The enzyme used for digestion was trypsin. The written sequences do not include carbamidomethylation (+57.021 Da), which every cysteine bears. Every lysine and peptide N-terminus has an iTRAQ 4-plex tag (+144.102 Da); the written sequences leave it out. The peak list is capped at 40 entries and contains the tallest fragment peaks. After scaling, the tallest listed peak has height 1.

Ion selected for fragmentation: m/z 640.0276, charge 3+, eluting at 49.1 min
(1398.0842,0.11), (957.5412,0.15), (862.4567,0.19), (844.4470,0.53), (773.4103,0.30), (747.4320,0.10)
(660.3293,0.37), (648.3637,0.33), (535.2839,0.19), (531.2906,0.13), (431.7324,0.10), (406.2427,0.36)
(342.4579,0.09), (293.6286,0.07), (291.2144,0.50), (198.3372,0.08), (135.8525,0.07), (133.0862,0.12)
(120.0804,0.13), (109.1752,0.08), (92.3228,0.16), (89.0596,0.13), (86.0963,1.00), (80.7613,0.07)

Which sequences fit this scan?
SLADELALVDVLEDK - 0.99

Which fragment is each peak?
291.21 = y1 | 406.24 = y2 | 535.28 = y3 | 648.36 = y4 | 747.43 = y5 | 862.46 = y6 | 431.73 = y6++ | 531.29 = b4 | 660.33 = b5 | 773.41 = b6 | 844.45 = b7 | 957.54 = b8 | 86.10 = L/I immonium